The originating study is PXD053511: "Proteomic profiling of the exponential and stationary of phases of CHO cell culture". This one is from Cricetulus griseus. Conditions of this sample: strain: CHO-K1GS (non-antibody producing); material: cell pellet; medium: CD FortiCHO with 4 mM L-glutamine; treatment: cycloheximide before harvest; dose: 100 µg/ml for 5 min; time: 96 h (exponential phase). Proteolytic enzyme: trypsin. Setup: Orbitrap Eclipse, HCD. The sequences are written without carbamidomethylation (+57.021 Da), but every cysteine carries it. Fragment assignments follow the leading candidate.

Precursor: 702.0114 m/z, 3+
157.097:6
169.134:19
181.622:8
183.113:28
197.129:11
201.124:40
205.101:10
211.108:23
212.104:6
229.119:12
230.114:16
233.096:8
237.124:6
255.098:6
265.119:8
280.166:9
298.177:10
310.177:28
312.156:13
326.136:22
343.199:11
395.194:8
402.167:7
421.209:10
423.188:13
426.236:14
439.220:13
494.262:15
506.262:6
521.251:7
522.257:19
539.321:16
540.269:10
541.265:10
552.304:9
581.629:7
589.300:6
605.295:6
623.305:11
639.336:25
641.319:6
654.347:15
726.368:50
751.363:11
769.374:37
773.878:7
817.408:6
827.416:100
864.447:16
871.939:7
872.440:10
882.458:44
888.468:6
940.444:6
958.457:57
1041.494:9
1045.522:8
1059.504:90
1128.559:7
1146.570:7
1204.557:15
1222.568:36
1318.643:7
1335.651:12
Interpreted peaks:
| m/z | ion |
|---|---|
| 310.18 | y2+ |
| 439.22 | y3+ |
| 552.30 | y4+ |
| 639.34 | y5+ |
| 726.37 | y6+ |
| 827.42 | y7+ |
| 958.46 | y8+ |
| 1059.50 | y9+ |
| 1222.57 | y10+ |
| 1335.65 | y11+ |
| 229.12 | b2+ |
| 540.27 | b5+ |
| 641.32 | b6+ |
| 769.37 | b7+ |
| 882.46 | b8+ |
| 1045.52 | b9+ |
| 1146.57 | b10+ |
| 421.21 | y3-H2O+ |
| 940.44 | y8-H2O+ |
| 1041.49 | y9-H2O+ |
| 521.25 | y9-H2O++ |
| 1204.56 | y10-H2O+ |
| 773.88 | y13-H2O++ |
| 871.94 | y15-H2O++ |
| 211.11 | b2-H2O+ |
| 326.14 | b3-H2O+ |
| 423.19 | b4-H2O+ |
| 522.26 | b5-H2O+ |
| 623.31 | b6-H2O+ |
| 751.36 | b7-H2O+ |
| 864.45 | b8-H2O+ |
| 1128.56 | b10-H2O+ |
| 201.12 | a2+ |
| 169.13 | internal PV-CO |
| 197.13 | internal PV |
| 205.10 | internal TM-CO |
| 212.10 | internal TQ-H2O |
| 230.11 | internal TQ |
| 233.10 | internal TM |
| 237.12 | internal YT-CO |
| 265.12 | internal YT |
| 280.17 | internal PVT-H2O |
| 298.18 | internal PVT |
| 312.16 | internal VDP |
| 343.20 | internal TQL |
| 426.24 | internal PVTQ |
| 506.26 | internal TQLY |
| 539.32 | internal PVTQL |
| 872.44 | y15-H2O++ isotope |
Suggested sequence: EVDPVTQLYTMTSSLEYK (very high)
PTMs: none
Calculated mass: 2103.0082 Da
Precursor error: +2.0 ppm
Intensity explained: 87%
Cleavages seen: 13 of 17
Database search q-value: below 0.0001
Residues the ladder does not order: E1-V2, D3-V5, Y17-K18